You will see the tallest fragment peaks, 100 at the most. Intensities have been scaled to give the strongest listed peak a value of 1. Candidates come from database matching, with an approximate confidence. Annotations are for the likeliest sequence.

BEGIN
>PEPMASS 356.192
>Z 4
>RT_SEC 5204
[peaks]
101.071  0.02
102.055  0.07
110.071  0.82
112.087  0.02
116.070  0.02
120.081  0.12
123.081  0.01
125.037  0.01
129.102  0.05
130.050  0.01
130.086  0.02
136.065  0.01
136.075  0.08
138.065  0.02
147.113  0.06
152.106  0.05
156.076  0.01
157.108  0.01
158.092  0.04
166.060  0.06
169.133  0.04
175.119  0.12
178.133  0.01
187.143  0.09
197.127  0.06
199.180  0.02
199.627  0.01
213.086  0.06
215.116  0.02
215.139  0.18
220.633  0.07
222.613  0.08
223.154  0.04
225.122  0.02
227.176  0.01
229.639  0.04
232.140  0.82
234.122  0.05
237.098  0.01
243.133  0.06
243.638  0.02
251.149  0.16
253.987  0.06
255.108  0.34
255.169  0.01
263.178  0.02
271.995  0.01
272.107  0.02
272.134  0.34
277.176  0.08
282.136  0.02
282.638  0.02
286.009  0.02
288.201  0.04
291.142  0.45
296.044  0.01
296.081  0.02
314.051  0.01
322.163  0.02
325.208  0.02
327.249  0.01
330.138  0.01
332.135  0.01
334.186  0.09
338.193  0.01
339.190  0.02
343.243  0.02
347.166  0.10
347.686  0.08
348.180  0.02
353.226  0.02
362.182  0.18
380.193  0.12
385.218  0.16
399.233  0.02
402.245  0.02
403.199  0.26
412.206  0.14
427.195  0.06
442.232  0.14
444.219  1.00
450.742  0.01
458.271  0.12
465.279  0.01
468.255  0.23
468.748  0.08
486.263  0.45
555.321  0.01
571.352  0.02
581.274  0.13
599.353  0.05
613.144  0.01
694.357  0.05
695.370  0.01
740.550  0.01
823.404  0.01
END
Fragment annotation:
175.119 y1
232.140 y2
347.166 y3
444.219 y4
222.613 y4++
581.274 y5
291.142 y5++
694.357 y6
347.686 y6++
823.404 y7
412.206 y7++
468.748 y8++
272.134 b2
385.218 b3
486.263 b4
243.638 b4++
599.353 b5
157.108 y1-H2O
158.092 y1-NH3
215.116 y2-NH3
330.138 y3-NH3
427.195 y4-NH3
282.136 y5-H2O++
403.199 y7-H2O++
255.108 b2-NH3
468.255 b4-H2O
458.271 a4
571.352 a5
187.143 LT-CO internal
197.127 LT-H2O internal
213.086 PD internal
215.139 LT internal
223.154 LH-CO internal
225.122 IE-H2O internal
243.133 IE internal
251.149 LH internal
362.182 ELH-H2O internal
380.193 ELH internal
102.055 imm E
110.071 imm H
112.087 imm R-NH3
Hits:
- DRLTIELHPDGR: 99%
Mods: none | Calculated mass: 1420.7423 Da | Explained intensity: 81%

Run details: Biological source: Homo sapiens. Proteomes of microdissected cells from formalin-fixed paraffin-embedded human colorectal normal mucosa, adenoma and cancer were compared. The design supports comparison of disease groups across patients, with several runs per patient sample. Sample details: material: colorectal tissue, microdissected cells (FFPE); clinical group: cancer. Peptides were produced with trypsin as the protease. Acquired with HCD fragmentation.